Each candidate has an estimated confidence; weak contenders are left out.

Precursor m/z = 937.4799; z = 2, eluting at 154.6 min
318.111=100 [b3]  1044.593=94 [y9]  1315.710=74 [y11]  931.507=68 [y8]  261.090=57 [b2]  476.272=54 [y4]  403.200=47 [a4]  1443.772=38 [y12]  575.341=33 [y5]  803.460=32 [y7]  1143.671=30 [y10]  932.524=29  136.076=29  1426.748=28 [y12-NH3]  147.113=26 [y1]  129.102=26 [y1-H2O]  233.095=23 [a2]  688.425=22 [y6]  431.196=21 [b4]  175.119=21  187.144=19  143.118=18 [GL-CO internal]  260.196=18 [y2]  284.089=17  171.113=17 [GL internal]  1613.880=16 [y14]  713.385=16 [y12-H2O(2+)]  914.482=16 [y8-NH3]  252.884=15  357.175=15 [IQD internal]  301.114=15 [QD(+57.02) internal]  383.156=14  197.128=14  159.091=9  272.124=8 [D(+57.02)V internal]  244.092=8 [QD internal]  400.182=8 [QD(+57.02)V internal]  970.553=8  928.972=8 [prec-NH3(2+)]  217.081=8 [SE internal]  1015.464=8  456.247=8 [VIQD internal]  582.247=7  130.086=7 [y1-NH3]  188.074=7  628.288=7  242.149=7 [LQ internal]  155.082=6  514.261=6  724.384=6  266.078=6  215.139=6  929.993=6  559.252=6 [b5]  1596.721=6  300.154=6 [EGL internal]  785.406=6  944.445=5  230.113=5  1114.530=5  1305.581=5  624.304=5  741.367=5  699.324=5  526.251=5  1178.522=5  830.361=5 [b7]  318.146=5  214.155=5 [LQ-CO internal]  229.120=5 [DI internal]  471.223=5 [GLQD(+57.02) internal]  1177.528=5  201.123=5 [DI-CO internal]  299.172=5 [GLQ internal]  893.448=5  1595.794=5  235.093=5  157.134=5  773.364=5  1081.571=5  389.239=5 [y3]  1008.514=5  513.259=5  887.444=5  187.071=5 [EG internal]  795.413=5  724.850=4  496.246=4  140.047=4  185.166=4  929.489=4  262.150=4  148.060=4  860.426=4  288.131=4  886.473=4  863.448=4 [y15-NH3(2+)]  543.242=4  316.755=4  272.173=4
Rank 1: MEGLQD(+57.02)VIQDIVSEIK [high]
Modified residues: carbamidomethylation on D6
Elemental formula: C80H136N20O29S
Matched intensity: 71%
Bonds covered: 14 of 15
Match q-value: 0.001
Source protein: Vitellogenin (NEMVEDRAFT_v1g205229, A7S177)
Species: Nematostella vectensis
Measured neutral mass: 1872.945 Da
Order taken from the database: M1-E2

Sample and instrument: The sample under study is from Nematostella vectensis. Proteins were cut into peptides with trypsin. How were the spectra acquired? On Q Exactive, using HCD.